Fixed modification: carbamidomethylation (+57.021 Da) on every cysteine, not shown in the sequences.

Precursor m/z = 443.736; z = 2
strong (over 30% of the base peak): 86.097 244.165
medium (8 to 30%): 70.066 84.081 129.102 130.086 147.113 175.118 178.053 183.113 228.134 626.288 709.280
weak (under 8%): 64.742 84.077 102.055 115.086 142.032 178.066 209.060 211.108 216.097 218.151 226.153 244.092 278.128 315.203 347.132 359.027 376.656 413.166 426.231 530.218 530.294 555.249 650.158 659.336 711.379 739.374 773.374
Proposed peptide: LNESQAPK
Estimated confidence: high, 99%
Mods: none; Theoretical neutral mass: 885.4556 Da; Bonds covered: 6 of 7; Precursor neutral mass: 885.457 Da; Order taken from the database: S4-Q5
What each peak is: 147.113 y1, 244.165 y2, 315.203 y3, 530.294 y5, 659.336 y6, 773.374 y7, 228.134 b2, 129.102 y1-H2O, 130.086 y1-NH3, 226.153 y2-H2O, 426.231 y4-NH3, 211.108 b2-NH3, 216.097 int SQ, 244.092 int NE, 70.066 P immonium, 84.081 K-NH3 immonium, 86.097 L/I immonium, 102.055 E immonium

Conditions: Source species: Rattus norvegicus. Recorded for this sample: material: bone marrow mesenchymal stem cells (lysate); pull-down: IgG control; extract: immunoprecipitate. The digest was prepared with trypsin. The instrument was Q Exactive. The peak lists were processed by MaxQuant, which moves fragments of known charge to their 1+ m/z.